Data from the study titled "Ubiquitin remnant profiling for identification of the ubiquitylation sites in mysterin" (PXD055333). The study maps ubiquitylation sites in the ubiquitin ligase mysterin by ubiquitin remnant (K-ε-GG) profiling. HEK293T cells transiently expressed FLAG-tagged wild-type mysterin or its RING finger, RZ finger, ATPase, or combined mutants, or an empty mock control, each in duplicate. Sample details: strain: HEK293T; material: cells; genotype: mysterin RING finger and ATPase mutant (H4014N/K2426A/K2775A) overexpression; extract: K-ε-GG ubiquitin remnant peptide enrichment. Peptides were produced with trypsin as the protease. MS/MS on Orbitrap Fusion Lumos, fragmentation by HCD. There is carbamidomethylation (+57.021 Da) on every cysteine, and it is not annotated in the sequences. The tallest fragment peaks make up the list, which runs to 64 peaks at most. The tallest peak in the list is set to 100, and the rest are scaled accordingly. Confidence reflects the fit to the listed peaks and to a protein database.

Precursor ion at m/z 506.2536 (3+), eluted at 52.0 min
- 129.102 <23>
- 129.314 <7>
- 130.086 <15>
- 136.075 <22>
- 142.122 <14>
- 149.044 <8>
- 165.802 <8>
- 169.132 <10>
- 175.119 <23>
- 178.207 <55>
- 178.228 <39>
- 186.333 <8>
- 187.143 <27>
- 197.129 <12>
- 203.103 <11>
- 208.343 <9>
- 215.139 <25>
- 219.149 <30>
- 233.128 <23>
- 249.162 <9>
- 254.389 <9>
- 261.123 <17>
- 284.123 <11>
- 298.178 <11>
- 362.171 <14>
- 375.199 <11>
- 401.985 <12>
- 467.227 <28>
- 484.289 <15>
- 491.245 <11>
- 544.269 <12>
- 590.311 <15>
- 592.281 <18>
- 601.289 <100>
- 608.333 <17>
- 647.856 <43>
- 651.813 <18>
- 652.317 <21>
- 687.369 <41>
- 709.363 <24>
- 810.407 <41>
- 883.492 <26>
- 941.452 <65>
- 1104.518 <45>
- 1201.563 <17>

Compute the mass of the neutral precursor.
Applying (m/z − 1.00728) × 3 yields 1515.739 Da.

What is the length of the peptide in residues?
It contains 11 residues.

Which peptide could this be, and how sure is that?
1) ITTPYMTK[+114.0429]YER, probability 0.99

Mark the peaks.
601.289 (y8++), 941.452 (y6), 1104.518 (y7), 810.407 (y5), 467.227 (y3), 187.143 (a2), 215.139 (b2), 709.363 (y4), 233.128 (internal-PY-CO), 175.119 (y1), 136.075 (imm(Y)), 652.317 (y9++ isotope), 651.813 (y9++), 592.281 (y8-H2O++), 261.123 (internal-PY), 1201.563 (y8), 362.171 (internal-TPY), 197.129 (b2-H2O), 203.103 (internal-TT), 298.178 (b3-H2O)

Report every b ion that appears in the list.
b2.

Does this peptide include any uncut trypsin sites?
The peptide contains none.